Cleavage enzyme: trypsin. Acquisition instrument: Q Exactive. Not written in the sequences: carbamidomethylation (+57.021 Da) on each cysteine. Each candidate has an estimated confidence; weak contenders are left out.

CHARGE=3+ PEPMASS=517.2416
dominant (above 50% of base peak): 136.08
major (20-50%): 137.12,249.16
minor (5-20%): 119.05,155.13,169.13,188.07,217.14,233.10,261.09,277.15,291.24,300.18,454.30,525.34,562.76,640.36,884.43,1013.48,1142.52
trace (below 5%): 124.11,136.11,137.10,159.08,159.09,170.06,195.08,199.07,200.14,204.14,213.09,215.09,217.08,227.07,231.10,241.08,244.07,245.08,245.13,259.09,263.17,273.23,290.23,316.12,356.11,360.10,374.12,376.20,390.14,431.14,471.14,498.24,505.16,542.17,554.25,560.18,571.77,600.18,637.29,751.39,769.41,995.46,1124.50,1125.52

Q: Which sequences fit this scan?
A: YLMEEDEDAYK[+8.0142]K[+8.0142] [high, 99%]

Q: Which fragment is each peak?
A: {"imm(Y)": 136.08, "y(1)-H2O+": 137.12, "y(1)+": 155.13, "int(ED-CO)": 217.08, "int(LM-CO)": 217.14, "int(ED-H2O)": 227.07, "int(EE-CO)": 231.10, "int(ME-CO)": 233.10, "int(EE-H2O)": 241.08, "int(ED)": 245.08, "int(LM)": 245.13, "a(2)+": 249.16, "int(EE)": 259.09, "int(ME)": 261.09, "y(4)++": 263.17, "y(2)-H2O+": 273.23, "b(2)+": 277.15, "y(2)+": 291.24, "int(YK[+8.0142])": 300.18, "int(EDA)": 316.12, "int(EED-H2O)": 356.11, "int(DED)": 360.10, "int(EED)": 374.12, "y(6)-H2O++": 376.20, "int(MEE)": 390.14, "int(DEDA)": 431.14, "y(3)+": 454.30, "y(8)-H2O++": 498.24, "int(MEED)": 505.16, "y(4)+": 525.34, "y(9)-H2O++": 562.76, "y(9)++": 571.77, "y(10)++": 637.29, "y(5)+": 640.36, "y(6)-H2O+": 751.39, "y(6)+": 769.41, "y(7)+": 884.43, "y(8)-H2O+": 995.46, "y(8)+": 1013.48, "y(9)-H2O+": 1124.50, "y(9)+": 1142.52}

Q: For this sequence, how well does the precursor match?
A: From the calculated m/z, 517.2402, an error of +2.6 ppm follows.

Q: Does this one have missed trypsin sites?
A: No missed sites.

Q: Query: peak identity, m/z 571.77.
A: The peak at m/z 571.77 is assigned to y(9)++, which represents the last 9 residues (EEDEDAYKK), charge 2+.